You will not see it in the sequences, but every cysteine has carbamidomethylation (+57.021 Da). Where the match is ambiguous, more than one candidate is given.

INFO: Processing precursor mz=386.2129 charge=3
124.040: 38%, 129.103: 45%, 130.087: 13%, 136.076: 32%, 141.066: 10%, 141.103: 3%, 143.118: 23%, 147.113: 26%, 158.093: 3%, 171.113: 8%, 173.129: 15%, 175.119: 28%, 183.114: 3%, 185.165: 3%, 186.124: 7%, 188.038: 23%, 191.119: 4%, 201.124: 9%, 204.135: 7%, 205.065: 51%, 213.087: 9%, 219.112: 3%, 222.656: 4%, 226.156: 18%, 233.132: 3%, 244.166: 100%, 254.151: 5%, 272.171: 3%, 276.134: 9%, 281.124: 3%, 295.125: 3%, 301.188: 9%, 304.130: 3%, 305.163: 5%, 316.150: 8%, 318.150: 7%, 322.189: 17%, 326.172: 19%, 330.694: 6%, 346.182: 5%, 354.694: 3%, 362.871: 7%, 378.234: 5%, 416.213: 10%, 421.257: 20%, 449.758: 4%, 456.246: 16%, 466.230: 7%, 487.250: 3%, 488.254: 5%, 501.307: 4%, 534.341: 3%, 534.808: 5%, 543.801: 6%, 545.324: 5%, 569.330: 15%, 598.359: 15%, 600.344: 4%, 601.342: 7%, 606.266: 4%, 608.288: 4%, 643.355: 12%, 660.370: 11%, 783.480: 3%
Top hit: KHENNLVFR
Probability correct: 0.90
Modified residues: none
Theoretical neutral mass: 1155.6149 Da
Bond coverage: 4 of 8
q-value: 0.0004
From protein: Dolichyl-diphosphooligosaccharide--protein glycosyltransferase subunit STT3A (101737095, A0A8R2AGQ2)
Position in protein: 450-458
Residues whose order the peaks leave open: K1-N5
Peak annotations: y1 at 175.119 | y3 at 421.257 | y2 at 322.189 | y2-NH3 at 305.163 | b5-NH3 at 606.266 | y1-NH3 at 158.093 | y4 at 534.341

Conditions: Source species: Bombyx mori. Recorded for this sample: material: whole animal; time: pupa, day 3 post-pupation; stage: pupa. Digestion protease: trypsin. Instrument: Orbitrap Exploris 480 (fragmentation by HCD).